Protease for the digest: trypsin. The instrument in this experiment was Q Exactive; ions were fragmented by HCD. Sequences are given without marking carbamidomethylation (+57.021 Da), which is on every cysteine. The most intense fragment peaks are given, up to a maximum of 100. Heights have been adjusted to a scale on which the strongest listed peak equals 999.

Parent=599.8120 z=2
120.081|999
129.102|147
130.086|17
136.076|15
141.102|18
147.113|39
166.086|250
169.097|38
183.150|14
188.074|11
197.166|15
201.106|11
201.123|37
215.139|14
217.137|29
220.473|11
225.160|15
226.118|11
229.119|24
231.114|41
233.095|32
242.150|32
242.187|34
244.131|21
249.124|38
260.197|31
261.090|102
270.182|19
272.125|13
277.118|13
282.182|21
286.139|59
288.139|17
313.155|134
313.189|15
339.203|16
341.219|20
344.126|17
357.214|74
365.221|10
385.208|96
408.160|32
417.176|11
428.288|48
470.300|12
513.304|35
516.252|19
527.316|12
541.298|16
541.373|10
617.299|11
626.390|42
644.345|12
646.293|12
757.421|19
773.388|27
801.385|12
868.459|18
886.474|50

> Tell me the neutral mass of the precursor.
1197.609 Da, obtained as 2 × (m/z − 1.00728).

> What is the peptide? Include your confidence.
LKDLGVMEFF (0.99)

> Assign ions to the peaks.
120.081 -> Imm-F | 166.086 -> y1 | 201.123 -> internal DL-CO | 225.160 -> b2-NH3 | 229.119 -> internal DL | 233.095 -> internal ME-CO | 242.187 -> b2 | 244.131 -> internal KD | 249.124 -> internal EF-CO | 261.090 -> internal ME | 270.182 -> internal LGV | 277.118 -> internal EF | 286.139 -> internal DLG | 288.139 -> internal GVM | 313.155 -> y2 | 339.203 -> b3-H2O | 357.214 -> b3 | 385.208 -> internal DLGV | 408.160 -> internal MEF | 470.300 -> b4 | 527.316 -> b5 | 626.390 -> b6 | 757.421 -> b7 | 868.459 -> b8-H2O | 886.474 -> b8

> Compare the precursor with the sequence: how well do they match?
Error in ppm: -0.8 (calculated m/z 599.8125).

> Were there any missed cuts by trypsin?
1, on the C-terminal side of K2.